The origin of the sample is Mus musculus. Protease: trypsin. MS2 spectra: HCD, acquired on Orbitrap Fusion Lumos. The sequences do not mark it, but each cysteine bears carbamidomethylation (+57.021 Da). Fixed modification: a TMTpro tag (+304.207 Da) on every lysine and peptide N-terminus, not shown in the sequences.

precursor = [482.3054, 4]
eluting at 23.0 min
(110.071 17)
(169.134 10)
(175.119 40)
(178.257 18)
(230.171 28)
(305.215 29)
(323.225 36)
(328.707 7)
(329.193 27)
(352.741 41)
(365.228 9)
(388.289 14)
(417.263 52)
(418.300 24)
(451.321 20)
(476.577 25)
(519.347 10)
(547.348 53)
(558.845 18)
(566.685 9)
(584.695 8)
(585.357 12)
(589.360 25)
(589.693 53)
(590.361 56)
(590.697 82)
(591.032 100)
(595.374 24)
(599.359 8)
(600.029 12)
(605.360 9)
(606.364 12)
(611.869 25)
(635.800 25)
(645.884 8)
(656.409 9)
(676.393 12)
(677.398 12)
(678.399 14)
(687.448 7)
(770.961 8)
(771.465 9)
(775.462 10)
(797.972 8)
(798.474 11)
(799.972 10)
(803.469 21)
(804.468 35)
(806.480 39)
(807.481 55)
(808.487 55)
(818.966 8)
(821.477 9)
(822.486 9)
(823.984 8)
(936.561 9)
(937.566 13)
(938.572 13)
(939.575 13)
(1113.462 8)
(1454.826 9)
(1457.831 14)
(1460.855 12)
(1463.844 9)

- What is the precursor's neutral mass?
  Taking the proton mass 1.00728 off the m/z and then multiplying by 4 gives 1925.192 Da.

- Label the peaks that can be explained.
  - 175.12: y1+ +R
- 352.74: y3++ +PK
- 417.26: y4++ +E
- 418.30: b1+ +L
- 547.35: b5++
- 611.87: b6++ +E
- 584.70: b8+++ +PK
- 687.45: y3-NH3+
- 305.22: cleaved tag

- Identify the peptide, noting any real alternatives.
  * LAKGDEPKR (confidence 0.95)

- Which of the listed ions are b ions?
  b1, b5, b6 and b8.

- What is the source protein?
  Histone H1.0 (H1-0, P10922), residues 95 to 103; number of other genes with the same peptide: 1.

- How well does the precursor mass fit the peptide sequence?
  Since the calculated m/z is 482.3043, the error works out to +2.3 ppm.